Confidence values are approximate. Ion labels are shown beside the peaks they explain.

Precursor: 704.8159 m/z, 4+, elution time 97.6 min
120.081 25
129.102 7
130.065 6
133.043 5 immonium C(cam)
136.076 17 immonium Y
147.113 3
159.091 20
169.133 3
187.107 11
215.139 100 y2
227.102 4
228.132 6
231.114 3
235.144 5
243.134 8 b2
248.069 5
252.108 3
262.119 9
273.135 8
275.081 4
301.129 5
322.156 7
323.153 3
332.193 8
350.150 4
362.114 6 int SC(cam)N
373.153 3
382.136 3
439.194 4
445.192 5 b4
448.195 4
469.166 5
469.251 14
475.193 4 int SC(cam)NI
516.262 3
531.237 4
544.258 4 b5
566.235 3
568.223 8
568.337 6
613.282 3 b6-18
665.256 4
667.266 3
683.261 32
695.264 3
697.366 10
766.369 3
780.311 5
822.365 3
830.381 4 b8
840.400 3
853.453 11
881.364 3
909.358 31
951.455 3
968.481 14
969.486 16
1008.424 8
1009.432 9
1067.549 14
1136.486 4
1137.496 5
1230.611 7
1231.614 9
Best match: LESDVSAQMEYC(cam)RTPC(cam)TVSC(cam)NIPV (0.60)
Neutral mass: 2815.234 Da

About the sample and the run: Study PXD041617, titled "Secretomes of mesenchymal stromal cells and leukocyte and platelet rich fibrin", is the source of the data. The sample material stems from Homo sapiens. Sample details: material: L-PRF conditioned medium; extract: conditioned medium, 3 kDa ultrafiltration. The digesting enzyme was trypsin. Fragment spectra were generated by HCD and measured on LTQ Orbitrap Elite.